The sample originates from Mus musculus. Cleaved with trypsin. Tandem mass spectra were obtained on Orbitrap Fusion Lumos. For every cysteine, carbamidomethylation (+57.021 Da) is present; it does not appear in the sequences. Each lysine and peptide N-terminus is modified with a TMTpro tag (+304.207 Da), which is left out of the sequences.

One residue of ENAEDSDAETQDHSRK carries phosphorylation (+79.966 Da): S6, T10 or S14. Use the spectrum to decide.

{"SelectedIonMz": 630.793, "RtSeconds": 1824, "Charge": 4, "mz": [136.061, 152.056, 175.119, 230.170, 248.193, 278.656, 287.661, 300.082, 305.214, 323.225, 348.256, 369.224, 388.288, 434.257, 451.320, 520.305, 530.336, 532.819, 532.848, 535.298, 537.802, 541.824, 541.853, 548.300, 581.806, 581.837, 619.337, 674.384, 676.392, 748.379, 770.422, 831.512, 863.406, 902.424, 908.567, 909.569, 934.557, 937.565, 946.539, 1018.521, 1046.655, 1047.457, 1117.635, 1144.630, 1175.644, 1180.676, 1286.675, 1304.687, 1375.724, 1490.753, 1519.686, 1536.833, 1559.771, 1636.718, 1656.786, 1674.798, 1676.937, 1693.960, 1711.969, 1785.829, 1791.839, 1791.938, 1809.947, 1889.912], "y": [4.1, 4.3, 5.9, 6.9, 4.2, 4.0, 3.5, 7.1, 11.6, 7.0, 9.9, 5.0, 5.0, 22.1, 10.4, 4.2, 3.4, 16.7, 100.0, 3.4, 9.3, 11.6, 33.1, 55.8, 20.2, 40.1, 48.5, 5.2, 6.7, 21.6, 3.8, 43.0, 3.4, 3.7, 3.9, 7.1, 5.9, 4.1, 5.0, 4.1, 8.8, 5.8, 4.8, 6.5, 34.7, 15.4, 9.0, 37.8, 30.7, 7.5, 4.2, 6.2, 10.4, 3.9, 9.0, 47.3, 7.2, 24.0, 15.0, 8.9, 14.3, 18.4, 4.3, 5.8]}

The modification is placed on S6, which gives ENAEDS(+79.97)DAETQDHSRK. The fragment evidence, y7 at 1175.644, y8 at 1304.687 and y9 at 1375.724, agrees with S6 but not with T10. Compatible with y4 at 831.512, y7 at 1175.644 and y8 at 1304.687: S6. Not compatible: S14.

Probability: 99%
Peak annotations:
  305.214 tag ion
  434.257 b1
  451.320 y1
  520.305 a2
  537.802 y6²⁺
  548.300 b2
  619.337 b3
  748.379 b4
  831.512 y4
  863.406 b5
  902.424 y13-H3PO4²⁺
  946.539 y5
  1047.457 b7-H3PO4
  1175.644 y7
  1286.675 y8-H2O
  1304.687 y8
  1375.724 y9
  1490.753 y10
  1559.771 y11-H3PO4
  1674.798 y12-H3PO4